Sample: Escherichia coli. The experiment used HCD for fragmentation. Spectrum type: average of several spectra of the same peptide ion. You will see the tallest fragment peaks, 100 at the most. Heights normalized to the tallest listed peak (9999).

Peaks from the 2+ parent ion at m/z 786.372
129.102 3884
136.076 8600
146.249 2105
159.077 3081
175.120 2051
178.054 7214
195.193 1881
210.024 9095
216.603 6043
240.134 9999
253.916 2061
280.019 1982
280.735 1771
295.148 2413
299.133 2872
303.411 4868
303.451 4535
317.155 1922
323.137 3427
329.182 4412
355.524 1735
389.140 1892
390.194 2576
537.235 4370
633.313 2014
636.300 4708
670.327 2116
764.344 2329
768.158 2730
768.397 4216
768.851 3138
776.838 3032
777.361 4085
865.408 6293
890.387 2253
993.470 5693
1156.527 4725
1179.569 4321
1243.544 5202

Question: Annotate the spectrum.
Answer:
| m/z | ion |
|---|---|
| 390.194 | y3 |
| 537.235 | y4 |
| 636.300 | y5 |
| 764.344 | y6 |
| 865.408 | y7 |
| 993.470 | y8 |
| 1156.527 | y9 |
| 1243.544 | y10 |
| 159.077 | b2 |
| 329.182 | b4 |
| 129.102 | y1-H2O |
| 1179.569 | y10-CH4SO |
| 240.134 | b3-H2O |
| 777.361 | p-H2O 2+ |
| 136.076 | Imm-Y |

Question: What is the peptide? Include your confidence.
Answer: ASVASYQTQVM[Oxidation]QDK
Reliability: near certain, 99%